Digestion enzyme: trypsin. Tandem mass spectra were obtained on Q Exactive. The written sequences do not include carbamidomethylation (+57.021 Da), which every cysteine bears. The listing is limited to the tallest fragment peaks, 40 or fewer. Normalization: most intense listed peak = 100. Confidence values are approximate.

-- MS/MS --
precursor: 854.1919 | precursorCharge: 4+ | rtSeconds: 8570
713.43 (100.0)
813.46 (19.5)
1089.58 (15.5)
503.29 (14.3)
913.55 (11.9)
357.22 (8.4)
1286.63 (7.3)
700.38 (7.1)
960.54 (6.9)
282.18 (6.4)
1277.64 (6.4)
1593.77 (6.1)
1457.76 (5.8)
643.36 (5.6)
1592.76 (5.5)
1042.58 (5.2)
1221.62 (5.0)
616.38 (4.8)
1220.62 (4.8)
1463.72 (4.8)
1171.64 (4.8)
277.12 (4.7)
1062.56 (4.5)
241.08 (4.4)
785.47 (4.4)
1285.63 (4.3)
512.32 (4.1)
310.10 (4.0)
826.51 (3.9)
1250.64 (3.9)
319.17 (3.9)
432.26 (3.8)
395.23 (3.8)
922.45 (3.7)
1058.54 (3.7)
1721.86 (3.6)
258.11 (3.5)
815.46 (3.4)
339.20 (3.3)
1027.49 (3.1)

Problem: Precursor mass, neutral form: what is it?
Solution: 3412.738 Da, where the mass equals 4 times (m/z − 1.00728).

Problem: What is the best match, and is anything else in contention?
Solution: RELLMGIFEMGWEKPSPIQEESIPIALSGR (confidence 0.99)

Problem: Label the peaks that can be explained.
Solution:
| m/z | ion |
|---|---|
| 258.11 | int(QE) |
| 277.12 | int(FE) |
| 282.18 | int(PIA) |
| 319.17 | y(3) |
| 339.20 | int(PIQ) |
| 357.22 | y(7)++ |
| 395.23 | int(PSPI) |
| 432.26 | y(4) |
| 503.29 | y(5) |
| 512.32 | b(4) |
| 616.38 | y(6) |
| 643.36 | b(5) |
| 700.38 | b(6) |
| 713.43 | y(7) |
| 785.47 | a(7) |
| 813.46 | b(7) |
| 826.51 | y(8) |
| 913.55 | y(9) |
| 960.54 | b(8) |
| 1042.58 | y(10) |
| 1089.58 | b(9) |
| 1171.64 | y(11) |
| 1220.62 | b(10) |
| 1221.62 | b(10) iso1 |
| 1277.64 | b(11) |
| 1285.63 | b(22)-H2O++ |
| 1463.72 | b(12) |
| 1592.76 | b(13) |
| 1593.77 | b(13) iso1 |

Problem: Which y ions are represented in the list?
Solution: y3, y4, y5, y6, y7, y8, y9, y10 and y11.

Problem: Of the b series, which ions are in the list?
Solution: b4, b5, b6, b7, b8, b9, b10, b11, b12 and b13.

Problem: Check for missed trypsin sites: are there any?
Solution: 1, after R1.

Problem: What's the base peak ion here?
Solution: Peak at m/z 713.43, assigned y(7): the last 7 residues (PIALSGR), charge 1+.